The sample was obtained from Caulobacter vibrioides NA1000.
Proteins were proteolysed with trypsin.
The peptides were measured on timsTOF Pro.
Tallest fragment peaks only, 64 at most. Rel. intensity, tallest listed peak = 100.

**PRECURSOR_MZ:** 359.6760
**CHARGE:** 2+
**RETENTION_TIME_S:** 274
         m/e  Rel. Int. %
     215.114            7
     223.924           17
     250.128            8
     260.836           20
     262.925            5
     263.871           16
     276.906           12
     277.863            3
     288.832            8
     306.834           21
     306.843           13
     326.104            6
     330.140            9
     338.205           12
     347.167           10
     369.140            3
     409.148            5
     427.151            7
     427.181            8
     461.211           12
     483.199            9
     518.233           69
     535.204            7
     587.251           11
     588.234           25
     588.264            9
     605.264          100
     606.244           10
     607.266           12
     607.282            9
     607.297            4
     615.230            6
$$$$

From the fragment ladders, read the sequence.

From precursor m/z 359.6760 and charge 2+, the neutral mass comes to 717.337 Da.

y series from the C-terminal end, starting value H2O + H+ (19.018):
y? 347.167: +328.149 = an unassigned stretch
y? 461.211: +114.044 = a mass that would fit N, or G + G
y? 518.233: +57.022 = G
y? 605.264: +87.031 = S
Step from the last y ion to MH+: 113.08 = L/I

What the steps support is LSG{114.044}{328.149}; they leave the rest open. L is written for L/I.

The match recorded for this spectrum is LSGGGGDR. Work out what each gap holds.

- GG: calculated 114.043, observed 114.044
- GDR: calculated 328.150, observed 328.149
Total: 717.341 Da calculated, 717.337 Da from the precursor.

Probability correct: 99%
Explained peaks: 330.140 is y3-NH3, 347.167 is y3, 461.211 is y5, 518.233 is y6, 587.251 is y7-H2O, 588.234 is y7-NH3, 605.264 is y7